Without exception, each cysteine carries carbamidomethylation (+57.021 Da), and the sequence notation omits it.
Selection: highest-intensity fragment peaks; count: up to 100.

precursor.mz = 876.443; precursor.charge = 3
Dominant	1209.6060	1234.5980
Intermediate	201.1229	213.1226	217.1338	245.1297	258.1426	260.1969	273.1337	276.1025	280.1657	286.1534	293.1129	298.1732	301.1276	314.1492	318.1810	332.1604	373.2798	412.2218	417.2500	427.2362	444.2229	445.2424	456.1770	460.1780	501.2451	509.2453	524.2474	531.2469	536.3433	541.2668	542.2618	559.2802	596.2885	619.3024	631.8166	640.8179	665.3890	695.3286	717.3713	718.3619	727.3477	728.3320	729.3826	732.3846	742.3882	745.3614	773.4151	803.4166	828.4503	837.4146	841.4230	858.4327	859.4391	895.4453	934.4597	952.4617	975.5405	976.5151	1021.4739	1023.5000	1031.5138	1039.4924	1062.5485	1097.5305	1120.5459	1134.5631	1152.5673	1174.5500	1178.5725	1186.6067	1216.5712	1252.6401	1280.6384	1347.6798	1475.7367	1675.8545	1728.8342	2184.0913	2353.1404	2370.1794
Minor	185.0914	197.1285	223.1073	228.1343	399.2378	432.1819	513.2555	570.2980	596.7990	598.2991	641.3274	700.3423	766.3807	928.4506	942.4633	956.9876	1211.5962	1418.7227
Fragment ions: 201.1229 internal SL; 258.1426 b3; 260.1969 y2; 286.1534 internal VW; 293.1129 internal YE; 373.2798 y3; 444.2229 b4; 456.1770 internal YEY; 501.2451 b5; 536.3433 y4; 631.8166 b13-H2O++; 640.8179 b13++; 665.3890 y5; 828.4503 y6; 934.4597 b9-H2O; 952.4617 b9; 1021.4739 b10-H2O; 1039.4924 b10; 1062.5485 y8; 1134.5631 b11-H2O; 1152.5673 b11; 1209.6060 b12; 1234.5980 y10; 1252.6401 a13; 1280.6384 b13; 1347.6798 y11; 1418.7227 y12; 1475.7367 y13; 1675.8545 y15; 2184.0913 y20; 2353.1404 y21-NH3; 2370.1794 y21
Proposed sequence: TGVWGSQHVSLGALGDSFYEYLLK
Estimated confidence: very high, 99%
Alternative assignments: none
Modifications: none
Chemical formula: C122H179N29O36
Calculated monoisotopic mass: 2626.3068 Da
Explained intensity: 48%
Cleavages seen: 15 of 23
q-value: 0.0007
Protein match: alpha-1,2-Mannosidase (NEMVEDRAFT_v1g112545, A7SBV5)
Position in protein: 203-226
Species: Nematostella vectensis
Precursor neutral mass: 2626.307 Da
Residues whose order the peaks leave open: T1-V3, S6-V9, G15-D16, S17-F18, L23-K24

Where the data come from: This one is from Nematostella vectensis. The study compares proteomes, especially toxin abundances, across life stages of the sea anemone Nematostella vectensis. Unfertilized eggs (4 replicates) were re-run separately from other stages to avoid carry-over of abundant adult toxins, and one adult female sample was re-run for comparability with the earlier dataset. Digested with trypsin. Source instrument: Q Exactive. Note that fragments of known charge are reported as if singly charged.